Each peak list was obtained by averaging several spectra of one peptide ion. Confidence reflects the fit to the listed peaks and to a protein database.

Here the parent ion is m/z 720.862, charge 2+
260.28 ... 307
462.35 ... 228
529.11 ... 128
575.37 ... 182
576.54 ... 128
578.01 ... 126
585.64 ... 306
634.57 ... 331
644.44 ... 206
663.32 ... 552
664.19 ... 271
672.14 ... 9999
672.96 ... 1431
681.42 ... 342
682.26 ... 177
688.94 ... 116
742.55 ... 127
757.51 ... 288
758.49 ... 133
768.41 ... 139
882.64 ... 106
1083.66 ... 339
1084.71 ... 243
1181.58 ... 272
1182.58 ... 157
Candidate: (+42.01)-MLGNKLS(+79.97)ISDLK
Reliability: confident
Mods: acetylation on the N-terminus and phosphorylation on S7
Chemical formula: C59H106N15O22PS
Theoretical neutral mass: 1439.7095 Da
Share of listed intensity explained: 82%
Cleavages seen: 4 of 11
Protein match: Phosphoglycerate kinase (PGK, P27362)
Protein positions: 1-12
Order taken from the database: L2-S7, S9-D10, L11-K12
Peak assignments: y2 at 260.28, y4 at 462.35, y5 at 575.37, y11-98^2+ at 585.64, y11^2+ at 634.57, y6-98 at 644.44, p-98^2+ at 672.14, b6-18 at 681.42, b6-18 isotope at 682.26, y7-98 at 757.51, y7-98 isotope at 758.49, b7-98 at 768.41, b10-98 at 1083.66, b10-98 isotope at 1084.71, b10 at 1181.58, b10 isotope at 1182.58

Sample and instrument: The sample was taken from Plasmodium falciparum. Fragmentation used: CID. Fragment masses are of low resolution, good to about 0.5 m/z.